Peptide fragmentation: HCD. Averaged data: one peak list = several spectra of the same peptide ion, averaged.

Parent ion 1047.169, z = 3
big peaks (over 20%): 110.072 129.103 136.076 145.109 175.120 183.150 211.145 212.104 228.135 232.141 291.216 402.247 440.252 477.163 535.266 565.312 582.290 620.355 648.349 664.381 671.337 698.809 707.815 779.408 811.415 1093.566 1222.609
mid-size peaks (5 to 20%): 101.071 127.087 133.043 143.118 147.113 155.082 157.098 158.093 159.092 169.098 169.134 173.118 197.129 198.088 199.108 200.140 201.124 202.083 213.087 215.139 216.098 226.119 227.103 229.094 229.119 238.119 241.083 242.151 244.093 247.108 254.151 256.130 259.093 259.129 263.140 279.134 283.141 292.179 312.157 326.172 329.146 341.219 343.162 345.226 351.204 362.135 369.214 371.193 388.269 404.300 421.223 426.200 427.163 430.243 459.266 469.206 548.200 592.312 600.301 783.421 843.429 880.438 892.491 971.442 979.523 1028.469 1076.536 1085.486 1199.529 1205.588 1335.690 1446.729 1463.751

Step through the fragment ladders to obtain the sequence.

Taking the precursor at m/z 1047.169 with its charge of 3+, we get a neutral mass of 3138.485 Da.

y ions: C-terminus first, starting mass water plus a proton (19.018):
y1 175.120: +156.102 = R
y2 232.141: +57.021 = G
y3 345.226: +113.085 = L/I
y4 402.247: +57.021 = G
y5 565.312: +163.065 = Y
y6 664.381: +99.069 = V
y7 779.408: +115.027 = D
y8 892.491: +113.083 = L/I
y9 979.523: +87.032 = S
y10 1093.566: +114.043 = N
y11 1222.609: +129.043 = E
y12 1335.690: +113.081 = L/I
y13 1463.751: +128.061 = Q
Interval from the last y ion to the full peptide (MH+): 1675.74 = an unassigned stretch

Beginning at a proton (1.007), read the b ions from the N-terminus:
b1 292.179: +291.172 = F with the terminal +144.10
b2 421.223: +129.044 = E
b3 535.266: +114.043 = N
b4 648.349: +113.083 = L/I
b5 811.415: +163.066 = Y
b? 971.442: +160.027 = perhaps C + G (order unknown)
b? 1028.469: +57.027 = G
b? 1085.486: +57.017 = G
b? 1199.529: +114.043 = N

Joining the ladders at b 1199.529 and y 1463.751: 477.22 = an unassigned stretch

Together the steps give [+144.1021]-FENLY[160.027]GGN[477.22]QLENSLDVYGLGR, with each open stretch written as its mass. Leu and Ile weigh the same, so both are written L.

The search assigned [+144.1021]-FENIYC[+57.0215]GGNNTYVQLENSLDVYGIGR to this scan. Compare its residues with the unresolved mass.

C[+57.0215] weighs 160.031, for the gap of 160.027.
NTYV weighs 477.222, for the gap of 477.22.
Calculated mass 3138.484 Da; observed 3138.485 Da.

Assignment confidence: very strong
Matched peaks: 101.07 immonium Q, 133.04 immonium C(cam), 136.08 immonium Y, 145.11 whole tag, 158.09 y(1)-NH3, 173.12 y(3) 2+, 175.12 y(1), 198.09 internal NT-H2O, 200.14 internal NI-CO, 201.12 internal SL, 202.08 internal NS, 216.10 internal NT, 228.14 internal NI, 229.09 internal NN, 229.12 internal LD, 232.14 y(2), 242.15 internal QL, 244.09 internal EN, 263.14 internal YV, 292.18 b(1), 341.22 internal VQL, 345.23 y(3), 371.19 internal QLE, 402.25 y(4), 421.22 b(2), 535.27 b(3), 565.31 y(5), 620.36 a(4), 648.35 b(4), 664.38 y(6), 779.41 y(7), 783.42 a(5), 811.42 b(5), 892.49 y(8), 971.44 b(6), 979.52 y(9), 1028.47 b(7), 1076.54 y(10)-NH3, 1085.49 b(8), 1093.57 y(10), 1199.53 b(9), 1205.59 y(11)-NH3, 1222.61 y(11), 1335.69 y(12), 1446.73 y(13)-NH3, 1463.75 y(13)